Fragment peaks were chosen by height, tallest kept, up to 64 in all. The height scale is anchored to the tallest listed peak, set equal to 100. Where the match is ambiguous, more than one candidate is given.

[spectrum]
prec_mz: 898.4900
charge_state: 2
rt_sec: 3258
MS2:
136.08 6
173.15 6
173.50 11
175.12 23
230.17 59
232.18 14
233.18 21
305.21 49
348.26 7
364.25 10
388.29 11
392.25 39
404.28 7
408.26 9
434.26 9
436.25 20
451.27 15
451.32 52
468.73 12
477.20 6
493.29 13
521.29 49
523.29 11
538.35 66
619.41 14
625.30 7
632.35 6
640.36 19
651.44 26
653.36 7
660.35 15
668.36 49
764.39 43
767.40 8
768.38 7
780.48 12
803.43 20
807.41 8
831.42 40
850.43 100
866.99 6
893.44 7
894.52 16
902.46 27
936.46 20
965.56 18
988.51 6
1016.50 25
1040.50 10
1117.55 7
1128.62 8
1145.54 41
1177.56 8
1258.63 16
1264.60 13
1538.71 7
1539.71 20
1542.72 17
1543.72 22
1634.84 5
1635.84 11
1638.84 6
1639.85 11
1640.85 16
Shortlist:
- [TMTpro]-SEFYANEISK[TMTpro] (99%)
Elemental formula: C69[13C]14H128N14[15N]4O25 | Mass error: +0.3 ppm | Intensity explained: 49% | Bonds covered: 9 of 9 | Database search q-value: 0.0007 | Neutral mass: 1794.965 Da
Labelled peaks:
136.08,immonium Y
305.21,tag ion
364.25,a1
392.25,b1
451.32,y1
493.29,a2
521.29,b2
538.35,y2
640.36,a3
651.44,y3
668.36,b3
780.48,y4
803.43,a4
831.42,b4
894.52,y5
902.46,b5
965.56,y6
988.51,a6
1016.50,b6
1117.55,a7
1128.62,y7
1145.54,b7
1258.63,b8

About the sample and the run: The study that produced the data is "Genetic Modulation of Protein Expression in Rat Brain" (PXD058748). Species: Rattus norvegicus. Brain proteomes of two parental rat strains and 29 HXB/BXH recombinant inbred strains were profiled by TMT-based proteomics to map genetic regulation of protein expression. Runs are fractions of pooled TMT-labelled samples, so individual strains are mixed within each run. Recorded for this sample: material: whole brain. Peptides were generated by digestion with trypsin. For these measurements the instrument was Orbitrap Fusion and fragmentation was done by HCD.